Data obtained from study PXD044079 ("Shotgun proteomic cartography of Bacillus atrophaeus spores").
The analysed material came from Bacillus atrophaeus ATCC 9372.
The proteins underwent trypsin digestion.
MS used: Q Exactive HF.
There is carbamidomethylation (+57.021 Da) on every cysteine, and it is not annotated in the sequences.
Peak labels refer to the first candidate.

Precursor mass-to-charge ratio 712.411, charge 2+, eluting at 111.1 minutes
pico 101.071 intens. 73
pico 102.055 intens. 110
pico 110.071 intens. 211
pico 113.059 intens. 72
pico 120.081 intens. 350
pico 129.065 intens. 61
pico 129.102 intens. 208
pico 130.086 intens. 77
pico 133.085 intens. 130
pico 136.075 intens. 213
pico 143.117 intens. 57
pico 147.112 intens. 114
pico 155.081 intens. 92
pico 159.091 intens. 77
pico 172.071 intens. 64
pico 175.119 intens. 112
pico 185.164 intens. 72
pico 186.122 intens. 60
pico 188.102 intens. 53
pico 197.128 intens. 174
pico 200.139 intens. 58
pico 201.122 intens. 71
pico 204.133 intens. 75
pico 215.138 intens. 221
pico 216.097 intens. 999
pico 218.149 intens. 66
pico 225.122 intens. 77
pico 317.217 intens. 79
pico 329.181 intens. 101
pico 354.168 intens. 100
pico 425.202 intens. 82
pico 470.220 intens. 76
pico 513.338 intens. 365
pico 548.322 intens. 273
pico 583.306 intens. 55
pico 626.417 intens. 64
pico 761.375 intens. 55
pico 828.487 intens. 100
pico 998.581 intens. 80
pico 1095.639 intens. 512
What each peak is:
m/z 147.11: y1
m/z 204.13: y2
m/z 317.22: y3
m/z 513.34: y5
m/z 626.42: y6
m/z 828.49: y8
m/z 998.58: y10
m/z 1095.64: y11
m/z 548.32: y11 2+
m/z 216.10: b2
m/z 329.18: b3
m/z 129.10: y1-H2O
m/z 130.09: y1-NH3
m/z 186.12: y2-H2O
m/z 188.10: a2
m/z 155.08: internal PG
m/z 197.13: internal PV
m/z 201.12: internal LS
m/z 470.22: internal PGLSD
m/z 583.31: internal PGLSDI
Hits:
1. TNIPGLSDIPVLGK | 99%
Modified residues: none; Formula: C64H110N16O20; Monoisotopic mass: 1422.8082 Da; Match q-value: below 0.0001; From protein: Permease of ABC transporter (BATR1942_13635, A0ABM5M0U4); Protein positions: 135-148; Organism: Bacillus atrophaeus; Measured neutral mass: 1422.807 Da; Residues whose order the peaks leave open: T1-N2, G5-L6, S7-D8, P10-V11